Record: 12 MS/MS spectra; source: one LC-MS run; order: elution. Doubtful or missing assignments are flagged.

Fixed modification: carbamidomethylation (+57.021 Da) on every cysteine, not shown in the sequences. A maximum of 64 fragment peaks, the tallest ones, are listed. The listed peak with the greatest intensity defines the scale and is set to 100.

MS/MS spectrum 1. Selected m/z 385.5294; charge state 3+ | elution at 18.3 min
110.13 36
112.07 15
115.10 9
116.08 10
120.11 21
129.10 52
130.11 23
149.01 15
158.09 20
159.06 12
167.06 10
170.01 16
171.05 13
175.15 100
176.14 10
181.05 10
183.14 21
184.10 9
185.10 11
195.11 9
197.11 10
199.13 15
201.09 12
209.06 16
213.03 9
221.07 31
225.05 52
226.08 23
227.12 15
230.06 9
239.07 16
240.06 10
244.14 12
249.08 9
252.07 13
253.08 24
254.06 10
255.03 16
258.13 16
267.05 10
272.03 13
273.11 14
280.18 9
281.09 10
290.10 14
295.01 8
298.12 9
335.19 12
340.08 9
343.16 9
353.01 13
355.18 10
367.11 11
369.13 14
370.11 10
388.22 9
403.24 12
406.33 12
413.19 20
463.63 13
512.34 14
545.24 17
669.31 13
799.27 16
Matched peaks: 110.13: imm H; 175.15: y1; 201.09: a2; 290.10: y2; 335.19: y5²⁺; 403.24: y3; 413.19: y6²⁺; 512.34: y8²⁺; 669.31: y5
First choice: MPTRHELDR
Posterior probability: 0.99
Also possible: n/a
Molecular formula: C47H79N17O15S | Explained intensity: 22% | Organism: Escherichia coli

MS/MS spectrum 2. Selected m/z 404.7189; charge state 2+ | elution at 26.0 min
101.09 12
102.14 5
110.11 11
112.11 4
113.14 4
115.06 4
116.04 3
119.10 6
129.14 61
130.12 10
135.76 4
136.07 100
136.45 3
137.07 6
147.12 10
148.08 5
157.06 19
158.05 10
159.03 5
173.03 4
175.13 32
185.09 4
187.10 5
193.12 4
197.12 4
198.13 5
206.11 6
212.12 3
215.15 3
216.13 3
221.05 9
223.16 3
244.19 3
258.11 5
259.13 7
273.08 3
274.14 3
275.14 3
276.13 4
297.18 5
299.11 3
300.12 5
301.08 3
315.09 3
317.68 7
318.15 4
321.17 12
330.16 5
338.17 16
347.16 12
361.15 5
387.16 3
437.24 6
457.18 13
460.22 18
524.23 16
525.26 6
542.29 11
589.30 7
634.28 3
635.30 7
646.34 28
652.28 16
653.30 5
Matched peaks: 129.14: a2; 136.07: imm Y; 157.06: b2; 175.13: y1; 321.17: y2-NH3; 338.17: y2; 437.24: y3; 524.23: y4; 525.26: y4 iso1; 635.30: y5-NH3; 652.28: y5; 653.30: y5 iso1
First choice: GVQSVYR
Posterior probability: 0.85
Also possible: another sequence or form (0.15)
Molecular formula: C35H57N11O11 | Explained intensity: 48% | Organism: Escherichia coli

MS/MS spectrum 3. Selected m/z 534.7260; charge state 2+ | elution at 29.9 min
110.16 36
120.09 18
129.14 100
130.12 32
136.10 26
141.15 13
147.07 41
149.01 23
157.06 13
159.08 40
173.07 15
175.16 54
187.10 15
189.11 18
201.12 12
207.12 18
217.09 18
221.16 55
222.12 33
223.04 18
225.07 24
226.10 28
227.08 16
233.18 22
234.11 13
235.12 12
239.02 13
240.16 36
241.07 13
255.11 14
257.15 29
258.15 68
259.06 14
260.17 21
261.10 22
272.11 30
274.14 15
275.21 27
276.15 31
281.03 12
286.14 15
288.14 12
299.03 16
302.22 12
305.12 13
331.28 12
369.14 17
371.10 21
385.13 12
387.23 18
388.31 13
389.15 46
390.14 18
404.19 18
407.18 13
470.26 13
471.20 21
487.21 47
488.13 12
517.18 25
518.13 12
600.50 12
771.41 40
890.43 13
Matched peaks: no ion series assigned
First choice: no peptide assigned

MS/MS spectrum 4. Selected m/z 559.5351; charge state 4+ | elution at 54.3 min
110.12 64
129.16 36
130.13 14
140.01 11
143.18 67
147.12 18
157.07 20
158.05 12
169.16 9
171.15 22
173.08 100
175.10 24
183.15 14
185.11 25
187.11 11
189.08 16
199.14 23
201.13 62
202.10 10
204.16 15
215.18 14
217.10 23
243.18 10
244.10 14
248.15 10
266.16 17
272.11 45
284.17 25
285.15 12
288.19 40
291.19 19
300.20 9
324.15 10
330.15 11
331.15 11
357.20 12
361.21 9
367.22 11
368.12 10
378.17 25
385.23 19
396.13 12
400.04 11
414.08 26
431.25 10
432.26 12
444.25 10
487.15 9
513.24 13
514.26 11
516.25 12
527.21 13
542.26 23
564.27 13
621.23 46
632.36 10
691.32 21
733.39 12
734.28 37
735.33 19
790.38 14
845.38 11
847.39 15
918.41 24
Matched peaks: 129.16: y1-H2O; 147.12: y1; 169.16: b2-H2O; 187.11: b2; 244.10: y2-H2O; 272.11: a3; 300.20: b3; 357.20: y3-H2O; 542.26: b5; 733.39: y13²⁺; 790.38: y14²⁺; 847.39: y16²⁺
First choice: VSLELGGNAPFIVFDDADLDK
Posterior probability: 0.90
Also possible: n/a
Molecular formula: C101H155N23O34 | Explained intensity: 17% | Organism: Escherichia coli

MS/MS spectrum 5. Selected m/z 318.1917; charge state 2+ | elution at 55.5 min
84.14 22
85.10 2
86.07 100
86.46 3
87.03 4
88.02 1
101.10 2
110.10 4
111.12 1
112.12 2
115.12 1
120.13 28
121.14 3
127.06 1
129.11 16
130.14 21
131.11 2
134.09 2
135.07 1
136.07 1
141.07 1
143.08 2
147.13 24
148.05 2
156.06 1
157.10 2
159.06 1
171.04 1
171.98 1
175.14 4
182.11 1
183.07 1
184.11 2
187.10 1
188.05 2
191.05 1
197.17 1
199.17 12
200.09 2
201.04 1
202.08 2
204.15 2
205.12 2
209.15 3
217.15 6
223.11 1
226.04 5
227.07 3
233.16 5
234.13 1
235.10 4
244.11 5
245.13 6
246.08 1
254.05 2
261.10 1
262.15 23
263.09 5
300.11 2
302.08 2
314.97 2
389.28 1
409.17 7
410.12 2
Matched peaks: no ion series assigned
First choice: no confident match

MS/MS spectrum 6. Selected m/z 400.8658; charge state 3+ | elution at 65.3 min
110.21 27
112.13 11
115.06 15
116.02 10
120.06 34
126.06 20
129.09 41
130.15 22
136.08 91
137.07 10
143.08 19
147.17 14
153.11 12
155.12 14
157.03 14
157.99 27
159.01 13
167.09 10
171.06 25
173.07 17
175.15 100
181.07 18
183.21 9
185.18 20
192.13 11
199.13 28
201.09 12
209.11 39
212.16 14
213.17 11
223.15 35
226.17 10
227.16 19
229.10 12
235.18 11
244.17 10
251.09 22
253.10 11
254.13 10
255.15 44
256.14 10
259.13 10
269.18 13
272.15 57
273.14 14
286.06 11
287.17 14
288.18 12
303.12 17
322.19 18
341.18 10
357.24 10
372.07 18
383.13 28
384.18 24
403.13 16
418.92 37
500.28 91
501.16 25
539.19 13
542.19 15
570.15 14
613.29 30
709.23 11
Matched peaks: 110.21: imm H; 136.08: imm Y; 175.15: y1; 272.15: y2; 403.13: y3; 500.28: y4; 501.16: y4 iso1; 613.29: y5
First choice: ESYAHLPMPR
Posterior probability: 0.75
Also possible: another sequence or form (0.25)

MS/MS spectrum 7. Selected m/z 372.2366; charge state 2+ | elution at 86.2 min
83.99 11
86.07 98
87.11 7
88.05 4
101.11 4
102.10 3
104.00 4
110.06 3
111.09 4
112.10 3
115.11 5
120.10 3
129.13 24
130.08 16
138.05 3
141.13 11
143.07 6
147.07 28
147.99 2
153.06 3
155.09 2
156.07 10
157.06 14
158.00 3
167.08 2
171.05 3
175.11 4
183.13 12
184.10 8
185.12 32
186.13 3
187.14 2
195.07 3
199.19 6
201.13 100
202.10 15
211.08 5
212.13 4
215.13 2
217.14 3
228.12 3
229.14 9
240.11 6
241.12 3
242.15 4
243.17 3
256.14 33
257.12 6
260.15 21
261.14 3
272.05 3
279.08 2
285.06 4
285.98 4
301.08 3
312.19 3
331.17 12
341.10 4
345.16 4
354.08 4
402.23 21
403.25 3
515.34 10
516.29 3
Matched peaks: 86.07: imm L/I; 129.13: y1-H2O; 147.07: y1; 201.13: a2; 211.08: b2-H2O; 229.14: b2; 242.15: y2-H2O; 260.15: y2; 331.17: y3; 402.23: y4; 403.25: y4 iso1; 515.34: y5; 516.29: y5 iso1
First choice: DLIAALK
Posterior probability: 0.85
Also possible: another sequence or form (0.15)
Molecular formula: C34H62N8O10 | Explained intensity: 52% | Organism: Escherichia coli

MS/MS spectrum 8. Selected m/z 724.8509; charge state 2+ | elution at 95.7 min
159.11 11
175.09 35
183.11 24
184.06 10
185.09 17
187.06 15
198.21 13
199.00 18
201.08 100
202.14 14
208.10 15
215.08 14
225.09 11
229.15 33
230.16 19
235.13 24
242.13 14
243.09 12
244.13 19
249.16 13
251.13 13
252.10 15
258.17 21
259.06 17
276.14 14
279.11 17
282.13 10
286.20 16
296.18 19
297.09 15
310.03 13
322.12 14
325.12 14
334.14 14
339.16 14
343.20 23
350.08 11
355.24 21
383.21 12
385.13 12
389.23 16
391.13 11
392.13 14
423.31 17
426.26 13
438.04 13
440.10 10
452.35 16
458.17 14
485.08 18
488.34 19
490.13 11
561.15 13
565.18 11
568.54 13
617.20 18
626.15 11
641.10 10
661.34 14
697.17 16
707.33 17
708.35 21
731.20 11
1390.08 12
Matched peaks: 201.08: a2; 229.15: b2; 258.17: a3 or y2-H2O; 276.14: y2; 286.20: b3; 355.24: b4-H2O; 389.23: y3; 488.34: y4
First choice: DLGSMDVNEVIEK
Posterior probability: 0.95
Also possible: n/a
Molecular formula: C60H101N15O24S | Explained intensity: 22% | Organism: Escherichia coli

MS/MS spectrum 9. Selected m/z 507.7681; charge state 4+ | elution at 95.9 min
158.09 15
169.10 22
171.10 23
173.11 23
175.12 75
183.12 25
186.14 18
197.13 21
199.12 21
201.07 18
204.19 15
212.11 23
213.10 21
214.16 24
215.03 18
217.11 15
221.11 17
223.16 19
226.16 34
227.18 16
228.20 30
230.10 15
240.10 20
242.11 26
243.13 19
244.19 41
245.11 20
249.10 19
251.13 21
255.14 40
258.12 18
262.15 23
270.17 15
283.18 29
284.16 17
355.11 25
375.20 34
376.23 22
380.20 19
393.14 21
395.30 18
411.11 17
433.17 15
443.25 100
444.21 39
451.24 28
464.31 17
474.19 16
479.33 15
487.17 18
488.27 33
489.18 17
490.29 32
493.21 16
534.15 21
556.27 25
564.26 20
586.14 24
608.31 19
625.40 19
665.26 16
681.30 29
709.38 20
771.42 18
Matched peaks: no ion series assigned
First choice: no peptide assigned

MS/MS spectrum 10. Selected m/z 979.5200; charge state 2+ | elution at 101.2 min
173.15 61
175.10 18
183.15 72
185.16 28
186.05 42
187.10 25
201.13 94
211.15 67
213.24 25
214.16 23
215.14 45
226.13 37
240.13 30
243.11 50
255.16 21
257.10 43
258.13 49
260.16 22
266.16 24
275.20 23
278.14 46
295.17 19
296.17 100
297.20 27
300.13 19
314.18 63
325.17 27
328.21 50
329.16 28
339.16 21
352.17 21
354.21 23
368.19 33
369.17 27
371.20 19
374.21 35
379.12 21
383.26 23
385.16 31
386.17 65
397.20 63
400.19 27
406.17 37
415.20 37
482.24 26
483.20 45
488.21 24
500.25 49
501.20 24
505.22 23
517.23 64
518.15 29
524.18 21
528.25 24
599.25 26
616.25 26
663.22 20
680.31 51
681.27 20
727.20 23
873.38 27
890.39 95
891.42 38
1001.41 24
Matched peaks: 173.15: a2; 183.15: b2-H2O; 201.13: b2; 257.10: y2-H2O; 275.20: y2; 296.17: b3-H2O; 314.18: b3; 385.16: y3-H2O; 500.25: a5 or y4-NH3; 517.23: y4; 518.15: y4 iso1; 528.25: b5; 680.31: y5; 681.27: y5 iso1; 873.38: y7-NH3; 890.39: y7; 891.42: y7 iso1
First choice: LSIVDVNAGAQPLYNQQK
Posterior probability: 0.90
Also possible: n/a
Molecular formula: C86H140N24O28 | Explained intensity: 38% | Organism: Escherichia coli

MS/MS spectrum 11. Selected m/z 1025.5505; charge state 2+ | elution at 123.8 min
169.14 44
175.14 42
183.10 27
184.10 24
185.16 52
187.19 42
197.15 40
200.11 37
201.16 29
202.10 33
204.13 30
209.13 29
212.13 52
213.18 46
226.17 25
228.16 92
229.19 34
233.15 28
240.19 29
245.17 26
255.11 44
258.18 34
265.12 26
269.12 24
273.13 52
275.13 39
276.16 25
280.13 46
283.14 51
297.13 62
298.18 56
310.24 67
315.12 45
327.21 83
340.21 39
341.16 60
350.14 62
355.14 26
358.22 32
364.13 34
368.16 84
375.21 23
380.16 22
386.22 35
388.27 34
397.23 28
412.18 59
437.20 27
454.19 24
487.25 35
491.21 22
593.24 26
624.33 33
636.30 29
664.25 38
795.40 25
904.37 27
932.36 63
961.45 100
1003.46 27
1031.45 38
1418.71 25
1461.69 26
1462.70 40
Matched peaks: 200.11: a2; 204.13: y2; 228.16: b2; 275.13: y3; 297.13: b3-H2O; 315.12: b3; 368.16: b4-H2O; 386.22: b4; 388.27: y4; 487.25: y5; 624.33: y6; 1418.71: y15
First choice: LNSAVFPGGQGGPLMHVIAGK
Posterior probability: 0.90
Also possible: n/a
Molecular formula: C92H148N26O25S | Explained intensity: 22% | Organism: Escherichia coli

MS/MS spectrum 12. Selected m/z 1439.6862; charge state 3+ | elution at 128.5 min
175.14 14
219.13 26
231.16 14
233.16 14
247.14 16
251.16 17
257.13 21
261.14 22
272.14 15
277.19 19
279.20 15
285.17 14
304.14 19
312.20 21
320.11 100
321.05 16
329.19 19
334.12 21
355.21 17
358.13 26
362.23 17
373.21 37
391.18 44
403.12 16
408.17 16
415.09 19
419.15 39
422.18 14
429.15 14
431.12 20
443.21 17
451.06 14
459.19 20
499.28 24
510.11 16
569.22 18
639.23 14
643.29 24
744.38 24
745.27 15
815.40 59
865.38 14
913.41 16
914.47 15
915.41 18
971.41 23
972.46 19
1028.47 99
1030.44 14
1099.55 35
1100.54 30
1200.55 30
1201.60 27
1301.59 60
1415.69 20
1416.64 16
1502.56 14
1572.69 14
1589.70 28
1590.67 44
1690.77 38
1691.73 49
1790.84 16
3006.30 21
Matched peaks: no ion series assigned
First choice: unidentified

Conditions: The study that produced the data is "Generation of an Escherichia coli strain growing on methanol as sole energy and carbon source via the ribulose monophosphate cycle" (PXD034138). Biological source: Escherichia coli. Sample details: material: cells. The peptides come from proteins digested with trypsin. The measurements were made on Orbitrap Fusion Lumos. Low-resolution MS/MS; allow 0.5 m/z on fragment masses.